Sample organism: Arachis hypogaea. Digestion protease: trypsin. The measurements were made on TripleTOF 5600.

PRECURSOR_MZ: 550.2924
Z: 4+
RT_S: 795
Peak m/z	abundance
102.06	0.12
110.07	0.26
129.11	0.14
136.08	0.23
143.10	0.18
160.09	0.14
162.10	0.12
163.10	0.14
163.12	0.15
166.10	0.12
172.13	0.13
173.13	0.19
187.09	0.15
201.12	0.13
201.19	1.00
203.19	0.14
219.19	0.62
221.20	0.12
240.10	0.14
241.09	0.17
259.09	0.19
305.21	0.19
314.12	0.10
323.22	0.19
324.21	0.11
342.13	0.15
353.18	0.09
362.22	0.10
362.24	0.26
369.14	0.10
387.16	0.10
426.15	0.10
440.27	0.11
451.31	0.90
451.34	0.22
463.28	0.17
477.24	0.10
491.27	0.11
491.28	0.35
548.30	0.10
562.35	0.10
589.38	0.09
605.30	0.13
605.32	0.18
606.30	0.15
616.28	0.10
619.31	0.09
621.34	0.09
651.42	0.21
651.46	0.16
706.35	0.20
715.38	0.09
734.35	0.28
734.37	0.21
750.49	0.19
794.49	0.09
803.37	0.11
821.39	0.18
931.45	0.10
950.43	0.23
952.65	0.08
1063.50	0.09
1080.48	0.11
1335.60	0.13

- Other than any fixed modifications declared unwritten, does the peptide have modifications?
  Yes, as follows: an iTRAQ 8-plex tag on the N-terminus and an iTRAQ 8-plex tag on K15.

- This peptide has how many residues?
  15 amino acid residues.

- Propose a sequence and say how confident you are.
  (itraq8)-GENESEEQGAIVTVK(itraq8)
Conf.: confident

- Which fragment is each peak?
  - 451.31: y1 +K(itraq8)
- 750.49: y4 +VTV
- 362.24: b1 +(itraq8)-G
- 491.28: b2 +E
- 605.32: b3 +N
- 734.37: b4 +E
- 821.39: b5 +S
- 950.43: b6 +E
- 1335.60: b10
- 463.28: a2

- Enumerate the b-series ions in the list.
  b1, b2, b3, b4, b5, b6 and b10.

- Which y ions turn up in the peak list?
  y1 and y4.

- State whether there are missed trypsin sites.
  Missed cleavages: none.